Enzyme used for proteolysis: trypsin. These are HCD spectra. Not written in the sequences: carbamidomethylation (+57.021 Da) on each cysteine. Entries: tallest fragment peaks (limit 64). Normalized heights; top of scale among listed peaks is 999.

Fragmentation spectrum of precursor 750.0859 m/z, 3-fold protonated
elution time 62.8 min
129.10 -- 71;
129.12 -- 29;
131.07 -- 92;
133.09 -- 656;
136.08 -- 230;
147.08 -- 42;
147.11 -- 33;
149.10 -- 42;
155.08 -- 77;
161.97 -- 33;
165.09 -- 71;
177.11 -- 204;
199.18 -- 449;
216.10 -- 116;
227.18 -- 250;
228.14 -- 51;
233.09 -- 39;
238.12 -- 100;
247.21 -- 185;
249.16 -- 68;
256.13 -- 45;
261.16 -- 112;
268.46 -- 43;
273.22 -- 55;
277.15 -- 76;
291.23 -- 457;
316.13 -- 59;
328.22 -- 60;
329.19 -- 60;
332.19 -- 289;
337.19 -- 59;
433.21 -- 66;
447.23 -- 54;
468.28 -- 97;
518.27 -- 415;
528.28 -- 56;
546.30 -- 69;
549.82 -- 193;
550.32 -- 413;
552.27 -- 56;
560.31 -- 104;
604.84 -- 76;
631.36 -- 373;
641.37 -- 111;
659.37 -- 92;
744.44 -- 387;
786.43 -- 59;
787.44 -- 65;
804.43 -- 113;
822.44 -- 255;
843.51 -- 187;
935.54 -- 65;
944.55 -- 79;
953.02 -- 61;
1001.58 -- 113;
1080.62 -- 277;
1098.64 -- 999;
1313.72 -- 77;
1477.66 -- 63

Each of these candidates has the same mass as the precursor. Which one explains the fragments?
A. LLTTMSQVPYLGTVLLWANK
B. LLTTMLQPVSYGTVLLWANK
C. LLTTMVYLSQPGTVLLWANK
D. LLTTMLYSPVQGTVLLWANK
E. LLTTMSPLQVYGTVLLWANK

C fits best. Matching b and y ions: 12 for A, 12 for B, 18 for C, 12 for D and 12 for E.

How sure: near certain
Assigned peaks: 147.11 = y1 +K, 261.16 = y2 +N, 332.19 = y3 +A, 518.27 = y4 +W, 631.36 = y5 +L, 744.44 = y6 +L, 843.51 = y7 +V, 944.55 = y8 +T, 1001.58 = y9 +G, 1098.64 = y10 +P, 549.82 = y10(2+), 1313.72 = y12 +SQ, 227.18 = b2 +LL, 328.22 = b3 +T, 560.31 = b5 +TM, 659.37 = b6 +V, 822.44 = b7 +Y, 935.54 = b8 +L, 129.10 = y1-H2O, 1080.62 = y10-H2O, 604.84 = y11-H2O(2+), 786.43 = y14-H2O(2+), 641.37 = b6-H2O, 804.43 = b7-H2O, 199.18 = a2, 155.08 = int PG, 216.10 = int SQ, 233.09 = int TM, 238.12 = int PGT-H2O, 249.16 = int YL-CO, 256.13 = int PGT, 277.15 = int YL, 433.21 = int TTMV, 468.28 = int PGTVL, 136.08 = Y immonium